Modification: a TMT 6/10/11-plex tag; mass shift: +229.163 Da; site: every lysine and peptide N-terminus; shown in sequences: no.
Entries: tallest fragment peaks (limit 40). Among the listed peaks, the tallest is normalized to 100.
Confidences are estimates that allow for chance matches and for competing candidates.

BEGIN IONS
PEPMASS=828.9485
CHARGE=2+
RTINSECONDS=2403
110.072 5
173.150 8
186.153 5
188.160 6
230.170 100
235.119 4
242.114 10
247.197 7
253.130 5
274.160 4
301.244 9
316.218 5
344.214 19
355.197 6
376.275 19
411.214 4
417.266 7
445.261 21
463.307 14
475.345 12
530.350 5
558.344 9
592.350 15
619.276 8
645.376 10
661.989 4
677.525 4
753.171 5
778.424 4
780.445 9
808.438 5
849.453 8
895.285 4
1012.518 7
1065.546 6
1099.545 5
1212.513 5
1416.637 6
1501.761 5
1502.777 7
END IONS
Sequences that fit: {"NTLSYAADESK": "confident"}
Chemical formula: C66[13C]8H119N15[15N]2O25 | Precursor error: +3.2 ppm | Backbone bonds with an ion: 8 of 10 | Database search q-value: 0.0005
Fragment assignments: {"cleaved tag": 230.170, "a1": 316.218, "b1": 344.214, "y1": 376.275, "a2": 417.266, "b2": 445.261, "y2": 463.307, "a3": 530.350, "b3": 558.344, "y3": 592.350, "b4": 645.376, "a5": 780.445, "b5": 808.438, "y6": 849.453, "y7": 1012.518, "b8": 1065.546, "y8": 1099.545}

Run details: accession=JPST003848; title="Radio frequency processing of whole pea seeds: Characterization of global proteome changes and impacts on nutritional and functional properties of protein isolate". The sample comes from Lathyrus oleraceus subsp. oleraceus. Sample conditions: material: seed protein isolate. Protein digestion was performed with trypsin. For these measurements the instrument was Q Exactive and fragmentation was done by HCD.